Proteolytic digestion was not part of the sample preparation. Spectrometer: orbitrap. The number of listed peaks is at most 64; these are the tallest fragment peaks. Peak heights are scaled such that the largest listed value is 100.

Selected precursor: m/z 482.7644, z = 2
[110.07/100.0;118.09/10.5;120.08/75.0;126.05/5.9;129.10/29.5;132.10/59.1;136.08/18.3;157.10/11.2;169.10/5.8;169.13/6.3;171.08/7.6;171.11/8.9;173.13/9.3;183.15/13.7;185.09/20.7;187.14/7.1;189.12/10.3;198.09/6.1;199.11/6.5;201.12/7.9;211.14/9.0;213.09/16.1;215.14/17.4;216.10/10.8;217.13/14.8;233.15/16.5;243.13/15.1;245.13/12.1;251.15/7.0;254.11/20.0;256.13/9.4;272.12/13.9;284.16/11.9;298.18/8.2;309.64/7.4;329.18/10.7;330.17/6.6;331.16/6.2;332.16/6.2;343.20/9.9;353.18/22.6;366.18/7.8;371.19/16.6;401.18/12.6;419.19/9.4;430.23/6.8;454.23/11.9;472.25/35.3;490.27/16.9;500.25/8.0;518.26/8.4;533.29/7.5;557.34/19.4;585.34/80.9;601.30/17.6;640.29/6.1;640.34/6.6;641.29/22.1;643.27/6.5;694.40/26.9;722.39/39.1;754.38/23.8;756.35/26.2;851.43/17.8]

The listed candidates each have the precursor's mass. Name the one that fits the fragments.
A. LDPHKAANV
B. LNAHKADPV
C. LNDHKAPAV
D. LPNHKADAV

LPNHKADAV, listed as D. b and y ions that find a matching peak: 2 for A, 4 for B, 3 for C and 6 for D.

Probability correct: 0.98
Annotation: 118.09 y(1) +V; 189.12 y(2) +A; 640.34 y(6); 754.38 y(7) +N; 851.43 y(8) +P; 211.14 b(2) +LP; 171.11 y(2)-18; 183.15 a(2); 110.07 imm H